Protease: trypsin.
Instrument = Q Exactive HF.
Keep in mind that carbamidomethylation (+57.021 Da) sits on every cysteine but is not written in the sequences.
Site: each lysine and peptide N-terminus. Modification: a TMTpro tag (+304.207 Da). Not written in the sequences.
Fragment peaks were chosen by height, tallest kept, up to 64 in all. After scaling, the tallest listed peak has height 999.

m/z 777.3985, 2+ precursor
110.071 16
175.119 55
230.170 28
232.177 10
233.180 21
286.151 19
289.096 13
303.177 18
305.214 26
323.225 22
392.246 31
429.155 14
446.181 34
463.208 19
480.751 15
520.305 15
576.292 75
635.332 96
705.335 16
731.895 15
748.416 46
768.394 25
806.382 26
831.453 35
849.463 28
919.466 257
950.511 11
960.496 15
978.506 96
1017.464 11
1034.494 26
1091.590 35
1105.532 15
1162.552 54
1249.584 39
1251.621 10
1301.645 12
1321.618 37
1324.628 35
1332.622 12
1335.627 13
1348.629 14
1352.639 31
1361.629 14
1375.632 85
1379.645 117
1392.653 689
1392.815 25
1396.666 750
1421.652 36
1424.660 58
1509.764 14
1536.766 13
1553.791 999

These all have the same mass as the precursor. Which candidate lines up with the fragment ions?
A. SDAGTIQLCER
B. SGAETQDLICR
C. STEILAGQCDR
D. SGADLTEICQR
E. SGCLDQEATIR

It's D: SGADLTEICQR. How many b and y ions does each candidate match? 7 for A, 6 for B, 3 for C, 18 for D and 4 for E.

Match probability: 99%
Fragment matches: 1553.791 precursor | 919.466 y(7) | 635.332 b(4) | 978.506 b(7) | 576.292 y(4) | 175.119 y(1) | 1162.552 y(10) | 748.416 b(5) | 1091.590 b(8) | 831.453 b(6)-H2O | 446.181 y(3)-NH3 | 392.246 b(1) | 849.463 b(6) | 1034.494 y(8) | 305.214 tag ion | 806.382 y(6) | 768.394 precursor-H2O 2+ | 286.151 y(2)-NH3 | 463.208 y(3) | 303.177 y(2) | 705.335 y(5) | 960.496 b(7)-H2O | 520.305 b(3) | 1105.532 y(9) | 1017.464 y(8)-NH3 | 950.511 a(7) | 1251.621 b(9)